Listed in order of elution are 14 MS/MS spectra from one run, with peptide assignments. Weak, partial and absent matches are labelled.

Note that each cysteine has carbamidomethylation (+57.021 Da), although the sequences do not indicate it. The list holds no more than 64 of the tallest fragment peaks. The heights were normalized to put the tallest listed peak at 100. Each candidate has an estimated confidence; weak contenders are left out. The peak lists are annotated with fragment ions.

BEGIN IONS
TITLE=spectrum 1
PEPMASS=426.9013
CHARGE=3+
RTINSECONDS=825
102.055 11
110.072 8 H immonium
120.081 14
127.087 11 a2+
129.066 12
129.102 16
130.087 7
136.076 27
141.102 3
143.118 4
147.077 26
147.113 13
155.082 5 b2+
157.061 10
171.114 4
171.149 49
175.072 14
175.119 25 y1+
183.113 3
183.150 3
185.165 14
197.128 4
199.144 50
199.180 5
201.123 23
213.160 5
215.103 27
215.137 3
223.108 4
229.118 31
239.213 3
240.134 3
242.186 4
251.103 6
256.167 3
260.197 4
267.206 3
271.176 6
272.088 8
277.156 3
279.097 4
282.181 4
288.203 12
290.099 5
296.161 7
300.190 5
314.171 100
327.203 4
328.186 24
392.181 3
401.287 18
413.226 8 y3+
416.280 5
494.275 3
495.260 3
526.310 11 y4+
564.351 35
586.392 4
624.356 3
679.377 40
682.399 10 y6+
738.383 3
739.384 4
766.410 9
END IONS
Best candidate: GPGGASGLGVLTHR - uncertain, 50%; else another sequence or form - uncertain, 50%

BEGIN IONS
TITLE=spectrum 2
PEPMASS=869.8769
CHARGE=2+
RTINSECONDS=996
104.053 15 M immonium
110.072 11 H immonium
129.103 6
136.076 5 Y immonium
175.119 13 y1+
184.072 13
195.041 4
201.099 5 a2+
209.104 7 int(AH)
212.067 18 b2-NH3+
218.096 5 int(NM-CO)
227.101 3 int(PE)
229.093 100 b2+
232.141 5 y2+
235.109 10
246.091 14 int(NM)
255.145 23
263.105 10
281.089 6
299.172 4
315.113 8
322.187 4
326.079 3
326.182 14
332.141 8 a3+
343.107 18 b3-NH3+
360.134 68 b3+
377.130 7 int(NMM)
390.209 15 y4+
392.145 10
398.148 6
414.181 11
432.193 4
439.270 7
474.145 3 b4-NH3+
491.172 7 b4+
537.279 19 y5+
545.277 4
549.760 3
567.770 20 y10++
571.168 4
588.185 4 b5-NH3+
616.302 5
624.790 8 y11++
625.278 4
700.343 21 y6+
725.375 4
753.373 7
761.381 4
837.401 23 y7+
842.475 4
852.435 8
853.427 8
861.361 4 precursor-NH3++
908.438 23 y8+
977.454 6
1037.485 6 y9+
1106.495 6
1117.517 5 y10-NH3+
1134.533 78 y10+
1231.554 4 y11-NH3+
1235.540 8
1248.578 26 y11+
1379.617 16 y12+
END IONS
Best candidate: NNMMNPEAHYFGTGR - secure, 99%

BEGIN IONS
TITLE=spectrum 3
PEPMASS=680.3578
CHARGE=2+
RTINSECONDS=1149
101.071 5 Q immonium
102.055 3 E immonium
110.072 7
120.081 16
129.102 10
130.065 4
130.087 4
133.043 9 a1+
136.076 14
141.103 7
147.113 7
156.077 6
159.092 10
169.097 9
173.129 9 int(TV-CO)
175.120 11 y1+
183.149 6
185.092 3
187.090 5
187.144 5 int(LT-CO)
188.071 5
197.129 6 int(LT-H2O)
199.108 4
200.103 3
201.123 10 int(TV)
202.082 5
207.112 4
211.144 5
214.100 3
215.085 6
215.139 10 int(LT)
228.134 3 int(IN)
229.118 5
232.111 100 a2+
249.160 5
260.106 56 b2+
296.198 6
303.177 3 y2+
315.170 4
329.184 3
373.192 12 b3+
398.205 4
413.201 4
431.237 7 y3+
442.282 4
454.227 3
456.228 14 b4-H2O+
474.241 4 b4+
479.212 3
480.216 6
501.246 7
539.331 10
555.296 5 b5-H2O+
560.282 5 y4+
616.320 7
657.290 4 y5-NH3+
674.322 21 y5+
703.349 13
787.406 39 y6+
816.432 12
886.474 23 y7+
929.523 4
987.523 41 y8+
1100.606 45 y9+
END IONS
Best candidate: CVLTVINEQQR - secure, 99%

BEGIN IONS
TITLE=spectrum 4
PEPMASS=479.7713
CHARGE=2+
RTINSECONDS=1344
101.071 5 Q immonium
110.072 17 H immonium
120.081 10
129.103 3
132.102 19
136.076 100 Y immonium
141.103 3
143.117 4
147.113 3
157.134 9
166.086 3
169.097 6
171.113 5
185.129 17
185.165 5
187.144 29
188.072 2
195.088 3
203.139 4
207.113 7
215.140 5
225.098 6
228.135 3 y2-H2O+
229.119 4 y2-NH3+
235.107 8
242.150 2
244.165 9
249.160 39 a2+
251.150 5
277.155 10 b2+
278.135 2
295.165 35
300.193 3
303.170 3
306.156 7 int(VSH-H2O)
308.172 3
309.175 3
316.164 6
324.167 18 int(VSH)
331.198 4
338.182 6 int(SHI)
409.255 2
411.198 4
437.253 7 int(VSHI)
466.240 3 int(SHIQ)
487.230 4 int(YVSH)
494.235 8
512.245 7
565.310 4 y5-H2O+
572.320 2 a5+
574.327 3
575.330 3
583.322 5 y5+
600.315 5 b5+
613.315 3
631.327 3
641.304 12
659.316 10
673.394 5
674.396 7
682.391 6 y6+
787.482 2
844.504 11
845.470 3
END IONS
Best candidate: LYVSHIQV - uncertain, 40%; else another sequence or form - uncertain, 60%

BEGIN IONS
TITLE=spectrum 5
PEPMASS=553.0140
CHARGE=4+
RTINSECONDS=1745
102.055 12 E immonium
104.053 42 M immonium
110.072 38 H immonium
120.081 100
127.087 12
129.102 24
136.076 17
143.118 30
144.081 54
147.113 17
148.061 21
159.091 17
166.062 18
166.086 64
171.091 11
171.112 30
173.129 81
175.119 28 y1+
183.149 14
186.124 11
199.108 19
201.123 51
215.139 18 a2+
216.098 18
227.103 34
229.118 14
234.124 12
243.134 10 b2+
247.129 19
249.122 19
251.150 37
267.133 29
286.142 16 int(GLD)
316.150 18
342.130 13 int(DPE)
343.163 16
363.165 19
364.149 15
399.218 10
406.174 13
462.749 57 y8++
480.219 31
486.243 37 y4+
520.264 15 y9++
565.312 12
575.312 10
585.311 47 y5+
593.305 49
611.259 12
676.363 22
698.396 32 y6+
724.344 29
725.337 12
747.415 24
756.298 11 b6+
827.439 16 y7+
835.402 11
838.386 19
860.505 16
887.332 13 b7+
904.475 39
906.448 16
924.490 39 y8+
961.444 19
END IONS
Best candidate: IEEHCSMLGLDPEIVSHSR - secure, 99%

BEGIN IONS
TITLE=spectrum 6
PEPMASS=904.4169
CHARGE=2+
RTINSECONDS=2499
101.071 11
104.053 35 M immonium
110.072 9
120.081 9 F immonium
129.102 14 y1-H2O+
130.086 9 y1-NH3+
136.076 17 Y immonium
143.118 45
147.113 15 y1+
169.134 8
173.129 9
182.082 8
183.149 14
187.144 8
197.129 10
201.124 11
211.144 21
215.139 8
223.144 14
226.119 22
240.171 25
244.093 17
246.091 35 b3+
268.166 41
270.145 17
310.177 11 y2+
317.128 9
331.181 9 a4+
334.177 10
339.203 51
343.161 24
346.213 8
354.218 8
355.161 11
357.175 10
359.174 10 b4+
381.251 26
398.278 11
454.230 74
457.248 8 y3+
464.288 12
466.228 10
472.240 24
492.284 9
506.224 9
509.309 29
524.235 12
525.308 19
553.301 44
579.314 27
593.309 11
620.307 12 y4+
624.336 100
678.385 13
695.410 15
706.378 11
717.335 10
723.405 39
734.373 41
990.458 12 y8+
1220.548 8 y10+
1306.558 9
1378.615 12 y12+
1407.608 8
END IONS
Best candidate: GGMLAGTTESPGEYFYK - probable, 95%

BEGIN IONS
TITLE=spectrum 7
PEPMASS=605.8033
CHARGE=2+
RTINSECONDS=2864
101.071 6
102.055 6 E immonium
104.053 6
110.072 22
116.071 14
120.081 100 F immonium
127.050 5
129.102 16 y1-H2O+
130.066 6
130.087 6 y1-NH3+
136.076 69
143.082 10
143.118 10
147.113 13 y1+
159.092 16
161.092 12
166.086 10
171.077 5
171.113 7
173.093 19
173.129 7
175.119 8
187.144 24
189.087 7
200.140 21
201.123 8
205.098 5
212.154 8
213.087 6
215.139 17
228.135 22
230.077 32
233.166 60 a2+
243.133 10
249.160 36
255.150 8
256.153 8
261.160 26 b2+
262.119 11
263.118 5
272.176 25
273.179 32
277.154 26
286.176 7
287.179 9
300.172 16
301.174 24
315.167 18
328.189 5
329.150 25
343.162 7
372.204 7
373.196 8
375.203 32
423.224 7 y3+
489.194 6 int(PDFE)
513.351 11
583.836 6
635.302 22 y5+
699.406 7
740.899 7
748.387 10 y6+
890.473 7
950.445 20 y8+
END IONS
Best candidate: FLSDLPDFEK - favoured, 80%; else another sequence or form - outside chance, 20%

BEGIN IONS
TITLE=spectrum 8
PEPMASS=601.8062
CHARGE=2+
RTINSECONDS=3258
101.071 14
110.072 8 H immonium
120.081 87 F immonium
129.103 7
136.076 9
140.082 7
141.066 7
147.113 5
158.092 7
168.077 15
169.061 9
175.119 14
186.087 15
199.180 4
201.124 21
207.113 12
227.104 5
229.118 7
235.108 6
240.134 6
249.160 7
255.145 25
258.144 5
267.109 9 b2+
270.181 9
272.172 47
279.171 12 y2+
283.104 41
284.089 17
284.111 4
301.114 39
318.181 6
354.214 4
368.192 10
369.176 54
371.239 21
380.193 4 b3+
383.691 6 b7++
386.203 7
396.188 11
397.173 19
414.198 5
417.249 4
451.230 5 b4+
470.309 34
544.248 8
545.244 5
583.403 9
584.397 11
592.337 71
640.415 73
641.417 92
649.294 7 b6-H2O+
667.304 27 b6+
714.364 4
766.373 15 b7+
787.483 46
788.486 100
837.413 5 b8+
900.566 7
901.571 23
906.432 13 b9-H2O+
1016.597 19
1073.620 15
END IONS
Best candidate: HEIASEVASFL - probable, 90%

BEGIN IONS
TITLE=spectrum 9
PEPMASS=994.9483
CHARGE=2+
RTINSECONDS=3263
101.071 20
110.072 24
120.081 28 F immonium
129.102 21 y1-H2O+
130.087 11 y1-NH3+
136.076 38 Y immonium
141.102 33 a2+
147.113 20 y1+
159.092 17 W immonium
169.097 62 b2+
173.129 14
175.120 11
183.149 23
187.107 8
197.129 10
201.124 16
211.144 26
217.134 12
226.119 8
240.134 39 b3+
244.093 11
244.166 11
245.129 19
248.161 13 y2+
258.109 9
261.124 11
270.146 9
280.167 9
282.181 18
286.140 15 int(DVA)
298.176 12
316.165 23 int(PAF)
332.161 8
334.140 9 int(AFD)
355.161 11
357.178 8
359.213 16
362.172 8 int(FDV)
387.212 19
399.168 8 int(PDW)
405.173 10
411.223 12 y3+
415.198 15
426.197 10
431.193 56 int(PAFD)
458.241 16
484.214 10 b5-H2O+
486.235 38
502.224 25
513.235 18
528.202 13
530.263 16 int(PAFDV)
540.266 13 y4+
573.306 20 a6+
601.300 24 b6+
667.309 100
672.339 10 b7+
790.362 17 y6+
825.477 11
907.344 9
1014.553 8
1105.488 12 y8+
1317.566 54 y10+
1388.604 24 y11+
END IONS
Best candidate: APAFDVAPDWESYEYTK - secure, 99%

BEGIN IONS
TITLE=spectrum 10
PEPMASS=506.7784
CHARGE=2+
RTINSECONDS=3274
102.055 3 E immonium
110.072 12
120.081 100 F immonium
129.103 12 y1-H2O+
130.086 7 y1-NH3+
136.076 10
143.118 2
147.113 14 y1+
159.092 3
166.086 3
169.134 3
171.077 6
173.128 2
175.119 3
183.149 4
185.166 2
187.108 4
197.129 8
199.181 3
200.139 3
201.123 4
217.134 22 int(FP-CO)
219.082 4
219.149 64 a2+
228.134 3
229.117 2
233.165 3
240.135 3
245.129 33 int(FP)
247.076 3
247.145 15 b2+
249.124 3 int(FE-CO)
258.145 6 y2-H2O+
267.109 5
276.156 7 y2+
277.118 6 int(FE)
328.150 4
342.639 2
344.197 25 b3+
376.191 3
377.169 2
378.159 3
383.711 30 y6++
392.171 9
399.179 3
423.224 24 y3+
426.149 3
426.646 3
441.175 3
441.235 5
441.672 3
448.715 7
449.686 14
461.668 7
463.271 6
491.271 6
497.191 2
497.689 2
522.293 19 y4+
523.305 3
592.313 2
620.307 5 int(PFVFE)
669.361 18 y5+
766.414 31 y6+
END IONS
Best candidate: VFPFVFEK - secure, 99%

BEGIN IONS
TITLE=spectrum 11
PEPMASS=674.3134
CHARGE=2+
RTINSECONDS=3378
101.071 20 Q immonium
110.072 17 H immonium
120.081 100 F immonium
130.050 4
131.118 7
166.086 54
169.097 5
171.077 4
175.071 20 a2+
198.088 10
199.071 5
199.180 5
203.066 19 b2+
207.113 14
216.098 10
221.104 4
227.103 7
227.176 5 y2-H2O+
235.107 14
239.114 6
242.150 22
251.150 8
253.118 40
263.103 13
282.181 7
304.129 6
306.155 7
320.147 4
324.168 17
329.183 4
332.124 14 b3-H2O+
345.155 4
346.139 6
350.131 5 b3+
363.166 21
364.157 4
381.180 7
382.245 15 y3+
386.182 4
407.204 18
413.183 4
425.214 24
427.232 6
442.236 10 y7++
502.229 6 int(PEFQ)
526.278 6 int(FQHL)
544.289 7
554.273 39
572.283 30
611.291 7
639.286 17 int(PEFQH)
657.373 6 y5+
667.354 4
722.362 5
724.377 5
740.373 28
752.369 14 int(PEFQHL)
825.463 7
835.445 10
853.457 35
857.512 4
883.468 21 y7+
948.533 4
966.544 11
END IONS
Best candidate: DSFDPEFQHLL - favoured, 65%; else another sequence or form - outside chance, 35%

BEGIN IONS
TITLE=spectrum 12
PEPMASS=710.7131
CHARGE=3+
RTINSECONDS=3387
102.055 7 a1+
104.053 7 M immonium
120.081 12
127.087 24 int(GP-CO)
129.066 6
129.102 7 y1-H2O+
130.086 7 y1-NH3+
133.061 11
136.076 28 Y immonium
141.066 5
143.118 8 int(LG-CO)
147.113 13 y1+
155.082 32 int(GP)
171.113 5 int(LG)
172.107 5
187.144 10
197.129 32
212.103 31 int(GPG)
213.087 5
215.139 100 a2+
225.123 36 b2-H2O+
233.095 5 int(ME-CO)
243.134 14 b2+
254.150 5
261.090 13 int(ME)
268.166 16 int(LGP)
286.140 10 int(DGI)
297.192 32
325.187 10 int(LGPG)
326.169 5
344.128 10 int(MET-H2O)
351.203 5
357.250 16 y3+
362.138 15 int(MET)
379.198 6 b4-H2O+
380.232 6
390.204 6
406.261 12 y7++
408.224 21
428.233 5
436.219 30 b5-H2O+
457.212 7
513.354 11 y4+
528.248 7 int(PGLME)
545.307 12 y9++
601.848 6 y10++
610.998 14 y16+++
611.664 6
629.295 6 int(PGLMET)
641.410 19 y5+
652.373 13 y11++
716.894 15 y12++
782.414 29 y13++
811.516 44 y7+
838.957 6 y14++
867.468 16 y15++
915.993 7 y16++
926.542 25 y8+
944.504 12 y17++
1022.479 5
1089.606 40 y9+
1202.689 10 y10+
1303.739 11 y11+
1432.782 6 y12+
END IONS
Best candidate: ELGPGLMETIYDGIQRPLK - secure, 99%

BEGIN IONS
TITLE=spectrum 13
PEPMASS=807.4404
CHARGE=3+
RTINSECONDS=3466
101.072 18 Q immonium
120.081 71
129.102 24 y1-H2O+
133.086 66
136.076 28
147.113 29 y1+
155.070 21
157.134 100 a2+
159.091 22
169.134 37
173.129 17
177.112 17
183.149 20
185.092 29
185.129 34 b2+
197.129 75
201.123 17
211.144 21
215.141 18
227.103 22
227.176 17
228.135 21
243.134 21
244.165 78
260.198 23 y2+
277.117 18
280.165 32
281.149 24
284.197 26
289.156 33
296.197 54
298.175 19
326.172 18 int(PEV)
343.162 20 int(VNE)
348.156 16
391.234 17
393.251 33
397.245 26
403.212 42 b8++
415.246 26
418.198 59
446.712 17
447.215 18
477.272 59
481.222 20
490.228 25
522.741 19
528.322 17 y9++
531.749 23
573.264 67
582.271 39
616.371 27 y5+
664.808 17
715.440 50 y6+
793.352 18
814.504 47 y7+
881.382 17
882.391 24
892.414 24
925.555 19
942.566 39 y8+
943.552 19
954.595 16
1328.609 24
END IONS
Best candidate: AIPEVSHAGDVSTTLQVVNELLK - probable, 90%

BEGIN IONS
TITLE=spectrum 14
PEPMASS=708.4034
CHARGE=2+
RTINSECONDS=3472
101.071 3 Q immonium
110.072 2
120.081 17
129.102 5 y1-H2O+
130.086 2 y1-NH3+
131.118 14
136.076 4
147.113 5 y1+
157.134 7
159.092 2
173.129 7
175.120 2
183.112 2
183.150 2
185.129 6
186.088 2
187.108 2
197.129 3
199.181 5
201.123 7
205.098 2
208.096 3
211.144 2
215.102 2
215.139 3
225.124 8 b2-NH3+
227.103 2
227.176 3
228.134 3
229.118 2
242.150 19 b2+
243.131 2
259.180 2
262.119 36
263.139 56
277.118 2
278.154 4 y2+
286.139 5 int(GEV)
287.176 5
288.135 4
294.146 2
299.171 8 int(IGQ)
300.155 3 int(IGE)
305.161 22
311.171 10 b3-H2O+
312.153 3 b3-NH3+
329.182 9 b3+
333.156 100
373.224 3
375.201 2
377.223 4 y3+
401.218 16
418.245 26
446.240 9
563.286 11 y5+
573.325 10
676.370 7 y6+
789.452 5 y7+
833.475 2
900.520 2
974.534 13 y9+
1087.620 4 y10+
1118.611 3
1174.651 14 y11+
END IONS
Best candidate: LQSIGQLIGEVMK - secure, 99%

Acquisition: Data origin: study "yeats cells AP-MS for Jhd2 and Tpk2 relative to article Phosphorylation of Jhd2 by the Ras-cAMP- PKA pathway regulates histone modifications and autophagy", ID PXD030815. organism=Saccharomyces cerevisiae. Yeast grown in YPD to OD600 1.0; bead-beater lysis; anti-FLAG or IgG bead pull-down of tagged bait; on-bead reduction, alkylation, trypsin digestion; C18 desalting; nanoLC (PepMap C18, 70 min gradient) on Q Exactive HF, DDA; Proteome Discoverer search with phosphosites. Recorded for this sample: material: affinity-purified protein complexes from cell lysate; medium: YPD rich medium; time: grown to OD600 1.0; extract: anti-FLAG or IgG bead affinity purification, on-bead trypsin digest. Digestion protease: trypsin. Instrument used: Q Exactive HF. Fragmentation used: HCD.